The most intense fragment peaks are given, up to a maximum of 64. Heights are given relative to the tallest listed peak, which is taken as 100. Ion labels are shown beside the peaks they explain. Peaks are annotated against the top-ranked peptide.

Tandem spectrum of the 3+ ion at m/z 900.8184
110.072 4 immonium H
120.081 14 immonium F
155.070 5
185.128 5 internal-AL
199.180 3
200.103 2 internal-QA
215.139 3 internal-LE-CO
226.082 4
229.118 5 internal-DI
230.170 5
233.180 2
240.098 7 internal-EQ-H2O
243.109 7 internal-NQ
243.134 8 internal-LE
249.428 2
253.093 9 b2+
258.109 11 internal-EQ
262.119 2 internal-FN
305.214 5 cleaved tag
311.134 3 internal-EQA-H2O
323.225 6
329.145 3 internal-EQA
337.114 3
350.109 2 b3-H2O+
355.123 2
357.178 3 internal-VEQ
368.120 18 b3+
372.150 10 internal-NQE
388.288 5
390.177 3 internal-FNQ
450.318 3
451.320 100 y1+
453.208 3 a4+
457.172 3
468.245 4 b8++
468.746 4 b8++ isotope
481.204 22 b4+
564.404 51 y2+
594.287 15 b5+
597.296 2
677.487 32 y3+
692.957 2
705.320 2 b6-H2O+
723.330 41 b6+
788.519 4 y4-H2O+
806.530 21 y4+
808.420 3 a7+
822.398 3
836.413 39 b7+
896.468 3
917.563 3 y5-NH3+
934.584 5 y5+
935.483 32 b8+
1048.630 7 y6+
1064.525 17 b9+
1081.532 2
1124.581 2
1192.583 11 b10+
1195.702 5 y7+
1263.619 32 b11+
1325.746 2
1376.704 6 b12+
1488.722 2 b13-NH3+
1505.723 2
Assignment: DHDILEIVEQALEFNQELIK(tmtpro)
Reliability: confident, 99%
Modified residues: a TMTpro tag on K20 | Calculated monoisotopic mass: 2699.4343 Da | Cleavages seen: 18 of 19 | Species: Python bivittatus | Measured neutral mass: 2699.433 Da | Order taken from the database: D1-H2

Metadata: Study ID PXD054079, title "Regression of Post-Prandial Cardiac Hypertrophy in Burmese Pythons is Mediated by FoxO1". Sample: Python bivittatus. Recorded for this sample: material: heart ventricle tissue; mixed: pooled feeding timepoints (TMT multiplex). Cleavage enzyme: trypsin. Mass spectrometer used: Q Exactive HF-X. The peak lists were processed by MaxQuant, which moves fragments of known charge to their 1+ m/z.